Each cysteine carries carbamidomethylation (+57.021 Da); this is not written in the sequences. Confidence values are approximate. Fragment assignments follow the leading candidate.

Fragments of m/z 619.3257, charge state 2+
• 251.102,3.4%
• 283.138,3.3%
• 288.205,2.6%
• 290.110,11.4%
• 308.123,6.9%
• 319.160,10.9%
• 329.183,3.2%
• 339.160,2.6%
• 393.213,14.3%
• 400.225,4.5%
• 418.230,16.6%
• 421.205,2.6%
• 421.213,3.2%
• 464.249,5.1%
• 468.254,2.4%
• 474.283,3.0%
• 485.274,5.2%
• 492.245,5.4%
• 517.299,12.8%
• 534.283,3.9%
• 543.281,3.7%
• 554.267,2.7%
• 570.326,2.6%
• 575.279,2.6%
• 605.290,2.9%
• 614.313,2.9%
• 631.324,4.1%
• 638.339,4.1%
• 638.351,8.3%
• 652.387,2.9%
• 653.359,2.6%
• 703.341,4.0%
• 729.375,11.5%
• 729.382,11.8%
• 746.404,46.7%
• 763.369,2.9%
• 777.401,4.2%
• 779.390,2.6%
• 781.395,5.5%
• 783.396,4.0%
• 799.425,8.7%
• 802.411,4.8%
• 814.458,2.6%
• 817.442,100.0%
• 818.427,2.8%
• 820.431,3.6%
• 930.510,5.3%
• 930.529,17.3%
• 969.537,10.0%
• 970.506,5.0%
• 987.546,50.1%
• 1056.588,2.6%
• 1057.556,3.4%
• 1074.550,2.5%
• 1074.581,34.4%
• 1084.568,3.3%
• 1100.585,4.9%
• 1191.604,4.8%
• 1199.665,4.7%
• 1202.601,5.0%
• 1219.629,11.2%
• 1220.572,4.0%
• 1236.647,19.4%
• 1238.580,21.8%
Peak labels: y3+ at 319.160; y4+ at 418.230; y5+ at 517.299; y7+ at 746.404; y8+ at 817.442; y9+ at 930.529; y10+ at 987.546; y11+ at 1074.581; b2+ at 251.102; b3+ at 308.123; b4+ at 421.205; b5+ at 492.245; y7-NH3+ at 729.375; y8-H2O+ at 799.425; y10-H2O+ at 969.537; y10-H2O++ at 485.274; y11-NH3+ at 1057.556; b3-H2O+ at 290.110; b7-H2O+ at 703.341; b8-H2O+ at 802.411; a4+ at 393.213; a5+ at 464.249; QTV internal at 329.183
Proposed sequence: YSGLAQTVVDGK, 0.99
Monoisotopic mass: 1236.6350 Da
Precursor mass error: +1.5 ppm
Intensity explained: 66%
Cleavages seen: 8 of 11
Measured neutral mass: 1236.637 Da
Order not fixed by the main ion series: Q6-T7, D10-K12

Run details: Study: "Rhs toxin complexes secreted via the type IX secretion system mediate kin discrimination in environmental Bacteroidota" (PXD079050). Organism(s): Chryseobacterium nematophagum. Sample details: material: culture supernatant (secreted proteins); genotype: wild type; time: overnight culture; extract: TCA precipitation. Peptides were produced with trypsin as the protease. Mass spectrometer used: timsTOF HT.